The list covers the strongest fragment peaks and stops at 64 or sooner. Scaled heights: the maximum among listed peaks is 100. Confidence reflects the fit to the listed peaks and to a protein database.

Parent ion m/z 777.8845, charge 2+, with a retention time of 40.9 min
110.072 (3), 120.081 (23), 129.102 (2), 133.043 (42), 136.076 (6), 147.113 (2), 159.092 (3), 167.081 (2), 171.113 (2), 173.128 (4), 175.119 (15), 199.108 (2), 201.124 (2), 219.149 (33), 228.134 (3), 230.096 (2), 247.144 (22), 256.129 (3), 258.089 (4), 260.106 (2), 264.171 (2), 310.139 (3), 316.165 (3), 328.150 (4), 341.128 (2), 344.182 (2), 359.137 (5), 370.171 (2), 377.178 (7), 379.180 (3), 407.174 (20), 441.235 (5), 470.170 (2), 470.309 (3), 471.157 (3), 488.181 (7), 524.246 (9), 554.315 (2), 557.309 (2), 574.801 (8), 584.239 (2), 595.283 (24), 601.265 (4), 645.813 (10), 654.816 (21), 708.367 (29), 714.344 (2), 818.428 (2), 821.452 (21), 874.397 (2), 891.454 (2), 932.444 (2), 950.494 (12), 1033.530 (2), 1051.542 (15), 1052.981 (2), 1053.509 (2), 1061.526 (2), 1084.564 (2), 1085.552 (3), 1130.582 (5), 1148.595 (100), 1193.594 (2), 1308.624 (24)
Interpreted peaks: 175.119 (y1+ +R) | 377.178 (y3+ +SN[Deamidated]) | 524.246 (y4+ +F) | 595.283 (y5+ +A) | 708.367 (y6+ +I) | 821.452 (y7+ +I) | 950.494 (y8+ +E) | 1051.542 (y9+ +T) | 1148.595 (y10+ +P) | 574.801 (y10++) | 1308.624 (y11+ +C[Carbamidomethyl]) | 654.816 (y11++) | 247.144 (b2+ +FV) | 407.174 (b3+ +C[Carbamidomethyl]) | 1033.530 (y9-H2O+) | 1130.582 (y10-H2O+) | 645.813 (y11-H2O++) | 219.149 (a2+) | 379.180 (a3+) | 171.113 (int. PT-CO) | 199.108 (int. PT) | 230.096 (int. C[Carbamidomethyl]P-CO) | 258.089 (int. C[Carbamidomethyl]P) | 260.106 (int. VC[Carbamidomethyl]) | 310.139 (int. PTE-H2O) | 328.150 (int. PTE) | 341.128 (int. C[Carbamidomethyl]PT-H2O) | 344.182 (int. TEI) | 359.137 (int. C[Carbamidomethyl]PT) | 441.235 (int. PTEI) | 488.181 (int. C[Carbamidomethyl]PTE) | 554.315 (int. PTEII) | 120.081 (immonium F) | 133.043 (immonium C(cam))
Likeliest peptide: FVC[Carbamidomethyl]PTEIIAFSN[Deamidated]R
Reliability: 99%
Mods: carbamidomethylation on C3 and deamidation on N12; Formula: C70H107N17O21S; Calculated mass: 1553.7548 Da; Precursor mass error: -0.2 ppm; Matched intensity: 87%; Backbone bonds with an ion: 10 of 12; Protein's organism: Homo sapiens; Residues whose order the peaks leave open: F1-V2, S11-N12

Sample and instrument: Biological source: Homo sapiens. The sample: run type: fraction series; strain: Hep3B; material: cells; health: hepatocellular carcinoma; method: Q Exactive, data-dependent LC-MS/MS; fraction: fraction 13. Precursor fragmentation: HCD.